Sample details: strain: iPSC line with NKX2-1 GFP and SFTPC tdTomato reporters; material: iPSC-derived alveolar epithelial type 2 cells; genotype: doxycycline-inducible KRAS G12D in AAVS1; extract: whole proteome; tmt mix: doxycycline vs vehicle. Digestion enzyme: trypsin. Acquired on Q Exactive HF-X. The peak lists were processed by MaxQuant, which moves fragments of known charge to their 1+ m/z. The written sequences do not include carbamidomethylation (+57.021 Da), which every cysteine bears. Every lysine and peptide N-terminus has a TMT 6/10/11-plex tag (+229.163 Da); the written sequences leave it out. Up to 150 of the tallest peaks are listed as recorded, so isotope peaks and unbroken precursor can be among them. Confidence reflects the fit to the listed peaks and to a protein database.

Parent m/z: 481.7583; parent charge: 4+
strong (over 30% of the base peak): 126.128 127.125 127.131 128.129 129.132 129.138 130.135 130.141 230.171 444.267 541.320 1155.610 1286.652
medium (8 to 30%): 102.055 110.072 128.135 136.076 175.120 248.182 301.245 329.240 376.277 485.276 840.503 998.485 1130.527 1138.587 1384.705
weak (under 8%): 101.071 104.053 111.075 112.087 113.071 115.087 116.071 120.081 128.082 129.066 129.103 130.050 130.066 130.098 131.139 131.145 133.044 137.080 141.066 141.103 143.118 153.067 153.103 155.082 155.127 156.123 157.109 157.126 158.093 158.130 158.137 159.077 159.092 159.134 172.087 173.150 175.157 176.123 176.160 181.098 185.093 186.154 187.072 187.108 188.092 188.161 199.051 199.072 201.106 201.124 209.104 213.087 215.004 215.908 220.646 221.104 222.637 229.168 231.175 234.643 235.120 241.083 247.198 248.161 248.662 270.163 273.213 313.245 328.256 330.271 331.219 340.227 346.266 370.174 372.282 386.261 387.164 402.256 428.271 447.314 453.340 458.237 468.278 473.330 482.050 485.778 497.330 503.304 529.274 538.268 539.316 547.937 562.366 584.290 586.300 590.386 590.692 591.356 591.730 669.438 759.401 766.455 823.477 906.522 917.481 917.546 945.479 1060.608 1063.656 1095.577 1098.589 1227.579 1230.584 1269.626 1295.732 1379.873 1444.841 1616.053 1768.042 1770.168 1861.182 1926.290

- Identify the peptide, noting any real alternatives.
  VDPPMGEEGNHKR (0.99)

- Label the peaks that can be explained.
  102.055 (imm E) | 104.053 (imm M) | 110.072 (imm H) | 111.075 (imm H M+1) | 112.087 (imm R-NH3) | 126.128 (reporter ion) | 127.125 (reporter ion) | 127.131 (reporter ion) | 128.129 (reporter ion) | 128.135 (reporter ion) | 129.132 (reporter ion) | 129.138 (reporter ion) | 130.135 (reporter ion) | 130.141 (reporter ion) | 131.139 (reporter ion) | 131.145 (reporter ion) | 157.109 (y1-H2O) | 158.093 (y1-NH3) | 159.077 (internal-GE-CO) | 175.120 (y1) | 176.123 (y1 M+1) | 185.093 (internal-DP-CO) | 187.072 (internal-GE) | 213.087 (internal-DP) | 230.171 (tag ion) | 231.175 (tag ion M+1) | 301.245 (a1) | 329.240 (b1) | 444.267 (b2) | 485.276 (y6 2+) | 485.778 (y6 2+ M+1) | 541.320 (b3) | 669.438 (y3) | 766.455 (y4-NH3) | 823.477 (y5-NH3) | 840.503 (y5) | 1098.589 (y7) | 1138.587 (y8-NH3) | 1155.610 (y8) | 1269.626 (y9-NH3) | 1286.652 (y9)

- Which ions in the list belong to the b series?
  b1, b2 and b3.

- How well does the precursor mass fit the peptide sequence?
  Taking 481.7582 as the calculated m/z, the error equals +0.1 ppm.

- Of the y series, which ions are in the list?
  y1, y3, y5, y6, y7, y8 and y9.

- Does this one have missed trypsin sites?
  1 (after K12).